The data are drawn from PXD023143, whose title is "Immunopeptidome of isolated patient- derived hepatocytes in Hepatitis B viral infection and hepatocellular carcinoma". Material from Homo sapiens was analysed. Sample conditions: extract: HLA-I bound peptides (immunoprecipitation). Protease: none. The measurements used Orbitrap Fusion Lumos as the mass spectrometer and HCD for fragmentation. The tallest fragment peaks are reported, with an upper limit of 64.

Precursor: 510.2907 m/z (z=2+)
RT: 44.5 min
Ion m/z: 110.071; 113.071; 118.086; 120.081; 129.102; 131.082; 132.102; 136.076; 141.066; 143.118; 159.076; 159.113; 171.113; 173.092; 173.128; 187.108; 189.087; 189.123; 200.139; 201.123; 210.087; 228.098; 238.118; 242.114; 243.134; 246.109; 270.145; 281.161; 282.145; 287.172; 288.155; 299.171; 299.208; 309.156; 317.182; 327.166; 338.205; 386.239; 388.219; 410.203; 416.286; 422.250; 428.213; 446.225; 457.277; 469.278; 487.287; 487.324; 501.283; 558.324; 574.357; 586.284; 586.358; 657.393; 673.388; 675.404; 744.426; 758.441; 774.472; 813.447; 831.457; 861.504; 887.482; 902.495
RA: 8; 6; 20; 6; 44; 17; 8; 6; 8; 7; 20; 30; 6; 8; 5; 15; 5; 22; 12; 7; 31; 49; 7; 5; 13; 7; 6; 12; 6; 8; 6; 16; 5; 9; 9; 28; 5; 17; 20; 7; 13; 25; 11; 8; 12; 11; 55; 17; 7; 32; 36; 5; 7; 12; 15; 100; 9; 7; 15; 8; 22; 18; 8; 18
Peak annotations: 675.404 = y7 | 228.098 = b3-18 | 574.357 = y6 | 159.113 = int(SV-28) | 327.166 = b4-18 | 422.250 = y9-18^2 | 831.457 = b9 | 189.123 = y2 | 388.219 = int(TSAK) | 159.076 = b2 | 118.086 = y1 | 861.504 = y9 | 902.495 = b10 | 487.324 = y5 | 131.082 = a2 | 386.239 = int(SAKV) | 187.108 = int(SV) | 774.472 = y8 | 416.286 = y4 | 657.393 = y7-18 | 200.139 = int(AK) | 428.213 = b5-18 | 813.447 = b9-18 | 446.225 = b5 | 287.172 = int(SAK) | 141.066 = b2-18 | 501.283 = p-18^2 | 201.123 = int(VT) | 246.109 = b3 | 171.113 = y2-18 | 288.155 = int(TSV) | 270.145 = int(TSV-18) | 338.205 = y7^2 | 586.284 = b7-18 | 299.208 = int(AKV) | 173.128 = int(VT-28) | 189.087 = int(TS)
Call: GTSVTSAKVAV, probability 99%
Mods: none
Elemental formula: C43H78N12O16
Theoretical neutral mass: 1018.5659 Da
Intensity explained: 63%
Cleavages seen: 8 of 10
Protein: Serine hydrolase BPHL (BPHL, Q86WA6)
Location: 36-46
Protein's organism: Homo sapiens
Precursor neutral mass: 1018.567 Da
Order taken from the database: G1-T2, K8-V9